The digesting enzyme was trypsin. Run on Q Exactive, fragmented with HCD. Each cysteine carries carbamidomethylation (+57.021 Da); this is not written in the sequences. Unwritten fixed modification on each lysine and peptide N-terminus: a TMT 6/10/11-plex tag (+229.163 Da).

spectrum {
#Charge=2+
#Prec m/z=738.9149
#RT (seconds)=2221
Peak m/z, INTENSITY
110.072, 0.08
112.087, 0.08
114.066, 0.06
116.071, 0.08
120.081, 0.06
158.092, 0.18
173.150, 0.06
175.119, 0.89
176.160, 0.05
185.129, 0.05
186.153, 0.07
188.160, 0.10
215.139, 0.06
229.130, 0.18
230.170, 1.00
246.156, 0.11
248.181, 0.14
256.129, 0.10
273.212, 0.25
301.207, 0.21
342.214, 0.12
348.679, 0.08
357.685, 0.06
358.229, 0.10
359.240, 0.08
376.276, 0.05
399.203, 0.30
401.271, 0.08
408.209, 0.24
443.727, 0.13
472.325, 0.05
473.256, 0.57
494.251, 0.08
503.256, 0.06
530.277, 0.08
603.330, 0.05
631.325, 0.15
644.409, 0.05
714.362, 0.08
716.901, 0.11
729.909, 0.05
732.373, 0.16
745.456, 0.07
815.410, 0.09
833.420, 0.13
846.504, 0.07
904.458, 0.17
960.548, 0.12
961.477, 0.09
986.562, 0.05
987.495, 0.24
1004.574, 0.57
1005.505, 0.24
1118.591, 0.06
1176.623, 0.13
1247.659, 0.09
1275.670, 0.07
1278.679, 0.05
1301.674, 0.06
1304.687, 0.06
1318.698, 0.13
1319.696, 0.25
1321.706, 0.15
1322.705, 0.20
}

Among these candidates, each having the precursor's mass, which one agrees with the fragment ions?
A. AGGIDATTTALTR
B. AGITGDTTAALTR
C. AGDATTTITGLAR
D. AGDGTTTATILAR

D; AGDGTTTATILAR. Matching the b and y ions to the spectrum gives 4 for A, 4 for B, 9 for C and 19 for D.

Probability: 0.99
Peaks accounted for:
112.087 R-NH3 immonium
158.092 y1-NH3
175.119 y1
185.129 int. LA
215.139 int. TI
229.130 y2-NH3
230.170 intact tag
246.156 y2
273.212 a1
301.207 b1
342.214 y3-NH3
358.229 b2
359.240 y3
472.325 y4
473.256 b3
530.277 b4
603.330 a5
631.325 b5
644.409 y6
714.362 b6-H2O
729.909 p-H2O++
732.373 b6
745.456 y7
815.410 b7-H2O
833.420 b7
846.504 y8
904.458 b8
986.562 y10-H2O
987.495 b9-H2O
1004.574 y10
1005.505 b9
1118.591 b10
1176.623 y12